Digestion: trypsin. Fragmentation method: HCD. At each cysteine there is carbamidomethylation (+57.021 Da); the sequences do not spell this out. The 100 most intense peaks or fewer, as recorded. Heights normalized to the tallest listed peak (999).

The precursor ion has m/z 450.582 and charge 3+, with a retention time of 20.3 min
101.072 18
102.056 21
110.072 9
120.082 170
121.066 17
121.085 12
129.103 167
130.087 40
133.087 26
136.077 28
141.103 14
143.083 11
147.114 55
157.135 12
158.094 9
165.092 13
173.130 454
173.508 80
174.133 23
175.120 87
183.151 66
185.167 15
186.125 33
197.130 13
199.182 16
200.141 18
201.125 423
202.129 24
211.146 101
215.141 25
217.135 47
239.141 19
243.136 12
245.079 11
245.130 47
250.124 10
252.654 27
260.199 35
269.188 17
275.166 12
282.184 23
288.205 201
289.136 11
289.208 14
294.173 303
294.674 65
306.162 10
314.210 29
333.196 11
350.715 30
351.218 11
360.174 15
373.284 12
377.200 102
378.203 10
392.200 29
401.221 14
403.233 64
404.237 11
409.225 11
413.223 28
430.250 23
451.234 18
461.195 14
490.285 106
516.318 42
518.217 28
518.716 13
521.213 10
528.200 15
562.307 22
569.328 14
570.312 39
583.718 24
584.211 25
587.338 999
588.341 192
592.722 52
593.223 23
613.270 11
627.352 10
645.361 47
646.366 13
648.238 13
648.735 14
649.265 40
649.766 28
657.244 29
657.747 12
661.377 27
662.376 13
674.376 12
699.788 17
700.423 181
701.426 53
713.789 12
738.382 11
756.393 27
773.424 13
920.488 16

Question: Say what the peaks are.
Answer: immonium Q 101.072; immonium E 102.056; immonium F 120.082; immonium F iso1 121.085; b3-H2O^2 133.087; y1-NH3 158.094; y1 175.120; b2 186.125; y2 288.205; y2 iso1 289.208; y3 403.233; y3 iso1 404.237; b4-NH3 413.223; b4 430.250; y4 516.318; y5-H2O 627.352; y5 645.361; y5 iso1 646.366; y6-NH3 756.393; y6 773.424; y7 920.488

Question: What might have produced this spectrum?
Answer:
  GKPFFQELDIR	99%